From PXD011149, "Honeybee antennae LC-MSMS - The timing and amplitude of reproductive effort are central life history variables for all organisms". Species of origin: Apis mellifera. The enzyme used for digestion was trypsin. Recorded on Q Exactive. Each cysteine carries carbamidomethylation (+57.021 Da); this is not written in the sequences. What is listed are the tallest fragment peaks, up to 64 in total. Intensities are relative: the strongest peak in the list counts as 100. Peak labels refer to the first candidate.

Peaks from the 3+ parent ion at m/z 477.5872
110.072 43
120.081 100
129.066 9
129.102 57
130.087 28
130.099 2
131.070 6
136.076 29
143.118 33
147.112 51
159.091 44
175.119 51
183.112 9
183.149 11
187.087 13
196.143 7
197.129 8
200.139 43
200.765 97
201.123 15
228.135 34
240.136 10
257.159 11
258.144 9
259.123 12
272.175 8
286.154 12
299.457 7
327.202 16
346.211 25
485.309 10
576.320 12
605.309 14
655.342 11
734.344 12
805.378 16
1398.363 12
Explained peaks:
y1 +K: 147.112
y3 +AQ: 346.211
y5 +CV: 605.309
y6 +E: 734.344
y7 +A: 805.378
b2 +NI: 228.135
b3 +V: 327.202
y1-H2O: 129.102
y1-NH3: 130.087
y2-H2O: 257.159
y2-NH3: 258.144
a2: 200.139
imm. W: 159.091
Best candidate: NIVWIAECVAQK, almost certain
Modified residues: only the fixed ones; Matched intensity: 41%; Bonds covered: 7 of 11; Observed mass: 1429.740 Da; Order not fixed by the main ion series: N1-I2, W4-I5, C8-V9, A10-Q11